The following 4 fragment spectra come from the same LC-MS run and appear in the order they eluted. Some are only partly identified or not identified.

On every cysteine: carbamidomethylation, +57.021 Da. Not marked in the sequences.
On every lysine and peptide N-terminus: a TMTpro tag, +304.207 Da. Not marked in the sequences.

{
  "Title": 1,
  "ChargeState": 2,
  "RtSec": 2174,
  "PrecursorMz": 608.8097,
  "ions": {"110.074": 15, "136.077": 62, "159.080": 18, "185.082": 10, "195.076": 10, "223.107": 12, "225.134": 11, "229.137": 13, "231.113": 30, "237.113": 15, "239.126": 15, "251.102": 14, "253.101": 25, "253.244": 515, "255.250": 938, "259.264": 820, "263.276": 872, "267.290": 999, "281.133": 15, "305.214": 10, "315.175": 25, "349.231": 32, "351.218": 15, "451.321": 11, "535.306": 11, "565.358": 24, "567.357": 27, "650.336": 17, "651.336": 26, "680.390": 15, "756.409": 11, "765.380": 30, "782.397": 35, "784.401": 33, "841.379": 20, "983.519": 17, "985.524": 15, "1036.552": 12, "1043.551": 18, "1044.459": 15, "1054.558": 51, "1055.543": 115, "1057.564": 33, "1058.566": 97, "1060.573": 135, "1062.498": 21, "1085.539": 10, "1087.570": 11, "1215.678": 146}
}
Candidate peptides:
1) ASYASEER - 30%
Labelled peaks: 136.077 is Imm-Y, 784.401 is b5, 841.379 is y7, 305.214 is whole tag

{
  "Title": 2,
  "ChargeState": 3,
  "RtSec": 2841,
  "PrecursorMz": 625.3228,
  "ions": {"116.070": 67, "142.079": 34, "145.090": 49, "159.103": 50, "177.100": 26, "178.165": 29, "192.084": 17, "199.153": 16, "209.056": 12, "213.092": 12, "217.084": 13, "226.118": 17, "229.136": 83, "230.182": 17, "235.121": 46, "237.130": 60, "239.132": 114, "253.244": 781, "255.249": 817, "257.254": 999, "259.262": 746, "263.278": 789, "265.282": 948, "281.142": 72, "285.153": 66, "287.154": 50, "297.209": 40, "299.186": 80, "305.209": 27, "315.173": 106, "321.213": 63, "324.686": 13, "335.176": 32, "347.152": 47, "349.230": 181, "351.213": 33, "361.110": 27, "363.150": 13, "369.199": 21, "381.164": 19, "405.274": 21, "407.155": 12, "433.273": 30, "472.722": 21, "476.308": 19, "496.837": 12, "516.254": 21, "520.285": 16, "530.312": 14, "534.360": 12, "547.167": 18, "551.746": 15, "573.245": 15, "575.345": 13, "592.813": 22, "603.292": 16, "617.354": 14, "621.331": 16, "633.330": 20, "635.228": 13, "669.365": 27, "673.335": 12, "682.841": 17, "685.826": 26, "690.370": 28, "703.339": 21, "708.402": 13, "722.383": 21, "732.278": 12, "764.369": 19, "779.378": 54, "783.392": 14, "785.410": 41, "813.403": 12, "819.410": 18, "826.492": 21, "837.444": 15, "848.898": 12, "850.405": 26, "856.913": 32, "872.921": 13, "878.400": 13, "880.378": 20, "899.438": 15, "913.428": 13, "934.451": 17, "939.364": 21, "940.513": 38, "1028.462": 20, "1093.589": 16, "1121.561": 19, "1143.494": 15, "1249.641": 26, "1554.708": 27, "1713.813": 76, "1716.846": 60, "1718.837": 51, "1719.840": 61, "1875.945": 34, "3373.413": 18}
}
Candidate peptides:
1) QAADEDDKSMR - 45%
Labelled peaks: 940.513 is y5, 433.273 is b1, 690.370 is b4, 685.826 is y9^2+, 405.274 is a1, 476.308 is a2, 819.410 is b5, 934.451 is b6, 575.345 is b3, 673.335 is b4-NH3

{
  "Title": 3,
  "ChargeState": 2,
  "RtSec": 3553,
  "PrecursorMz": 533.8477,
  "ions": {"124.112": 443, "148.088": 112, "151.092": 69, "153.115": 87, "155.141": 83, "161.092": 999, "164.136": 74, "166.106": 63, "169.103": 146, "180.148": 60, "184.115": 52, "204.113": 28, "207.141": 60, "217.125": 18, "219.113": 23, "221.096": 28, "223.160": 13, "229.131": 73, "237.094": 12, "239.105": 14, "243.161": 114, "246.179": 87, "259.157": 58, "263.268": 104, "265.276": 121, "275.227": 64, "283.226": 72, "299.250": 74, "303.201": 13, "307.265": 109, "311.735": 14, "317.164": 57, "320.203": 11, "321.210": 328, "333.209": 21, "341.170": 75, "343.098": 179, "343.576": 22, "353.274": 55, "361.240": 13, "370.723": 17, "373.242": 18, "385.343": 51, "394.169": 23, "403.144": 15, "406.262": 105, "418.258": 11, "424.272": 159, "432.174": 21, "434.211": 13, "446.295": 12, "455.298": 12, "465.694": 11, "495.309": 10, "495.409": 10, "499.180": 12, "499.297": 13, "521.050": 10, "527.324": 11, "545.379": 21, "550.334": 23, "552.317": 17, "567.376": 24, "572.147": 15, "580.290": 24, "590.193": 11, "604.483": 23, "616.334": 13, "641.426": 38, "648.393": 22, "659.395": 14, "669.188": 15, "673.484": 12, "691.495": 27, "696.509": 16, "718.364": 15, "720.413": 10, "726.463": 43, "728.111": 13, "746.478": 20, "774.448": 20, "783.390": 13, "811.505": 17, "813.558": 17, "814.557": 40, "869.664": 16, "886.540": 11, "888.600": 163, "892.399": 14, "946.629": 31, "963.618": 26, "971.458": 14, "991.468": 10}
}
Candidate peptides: unidentified

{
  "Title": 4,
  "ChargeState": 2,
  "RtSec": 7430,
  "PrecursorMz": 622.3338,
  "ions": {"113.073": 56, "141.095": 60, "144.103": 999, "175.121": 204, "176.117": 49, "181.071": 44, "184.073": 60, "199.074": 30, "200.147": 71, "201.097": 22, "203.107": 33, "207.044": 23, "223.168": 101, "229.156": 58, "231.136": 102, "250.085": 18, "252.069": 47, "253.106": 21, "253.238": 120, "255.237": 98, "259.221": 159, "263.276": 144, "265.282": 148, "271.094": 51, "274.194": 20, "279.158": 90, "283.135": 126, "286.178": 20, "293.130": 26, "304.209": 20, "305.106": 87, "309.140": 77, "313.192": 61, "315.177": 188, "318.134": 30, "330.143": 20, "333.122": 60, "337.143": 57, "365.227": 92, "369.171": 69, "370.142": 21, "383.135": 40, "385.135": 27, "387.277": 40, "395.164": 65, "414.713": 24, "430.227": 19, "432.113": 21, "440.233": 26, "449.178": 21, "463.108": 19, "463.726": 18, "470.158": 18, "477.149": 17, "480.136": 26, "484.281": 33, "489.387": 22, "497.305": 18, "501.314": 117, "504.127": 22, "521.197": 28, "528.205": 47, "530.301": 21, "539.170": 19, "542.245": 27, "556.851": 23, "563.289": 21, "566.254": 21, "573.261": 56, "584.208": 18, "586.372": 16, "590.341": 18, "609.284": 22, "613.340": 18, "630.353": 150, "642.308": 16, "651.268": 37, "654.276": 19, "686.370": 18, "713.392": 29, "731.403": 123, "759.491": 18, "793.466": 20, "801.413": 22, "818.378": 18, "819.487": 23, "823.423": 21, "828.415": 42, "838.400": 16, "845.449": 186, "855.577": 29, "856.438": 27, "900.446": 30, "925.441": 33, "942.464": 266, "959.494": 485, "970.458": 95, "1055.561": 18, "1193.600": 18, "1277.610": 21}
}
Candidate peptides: not identified

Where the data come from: Sample species: Cricetulus griseus. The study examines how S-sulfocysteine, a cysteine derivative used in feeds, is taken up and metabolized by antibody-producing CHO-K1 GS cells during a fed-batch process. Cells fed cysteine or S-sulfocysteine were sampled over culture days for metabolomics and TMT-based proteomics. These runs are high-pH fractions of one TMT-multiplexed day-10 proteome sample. Sample conditions: run type: fraction series; strain: CHO-K1 GS; material: cells; extract: tryptic peptides, high pH reversed-phase fraction; fraction: fraction 1. The proteins had been digested by trypsin. Spectra were acquired on timsTOF Pro.